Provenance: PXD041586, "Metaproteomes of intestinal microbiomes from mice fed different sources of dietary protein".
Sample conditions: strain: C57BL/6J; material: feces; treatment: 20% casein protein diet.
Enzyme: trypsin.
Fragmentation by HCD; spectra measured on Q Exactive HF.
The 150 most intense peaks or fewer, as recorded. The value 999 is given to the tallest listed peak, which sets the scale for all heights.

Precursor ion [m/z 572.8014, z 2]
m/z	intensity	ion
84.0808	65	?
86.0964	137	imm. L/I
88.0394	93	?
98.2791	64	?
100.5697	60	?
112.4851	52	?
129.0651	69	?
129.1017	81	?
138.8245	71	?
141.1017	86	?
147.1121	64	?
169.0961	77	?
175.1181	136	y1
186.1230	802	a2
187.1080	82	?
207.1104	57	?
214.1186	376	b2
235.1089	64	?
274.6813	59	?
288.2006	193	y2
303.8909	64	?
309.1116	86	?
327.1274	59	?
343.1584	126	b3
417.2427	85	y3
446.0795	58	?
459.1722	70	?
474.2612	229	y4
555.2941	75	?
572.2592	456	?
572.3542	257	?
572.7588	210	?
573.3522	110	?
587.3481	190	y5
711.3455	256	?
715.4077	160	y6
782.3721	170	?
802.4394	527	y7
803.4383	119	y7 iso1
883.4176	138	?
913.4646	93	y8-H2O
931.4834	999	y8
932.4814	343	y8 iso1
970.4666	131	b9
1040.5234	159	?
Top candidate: NVESQLGEIR
How sure: near certain, 99%
Other possibilities: none
Modifications: none | Chemical formula: C47H81N15O18 | Precursor error: -0.1 ppm | Matched intensity: 59% | Bonds covered: 8 of 9 | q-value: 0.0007 | Peptide ends: one end was not made by the enzyme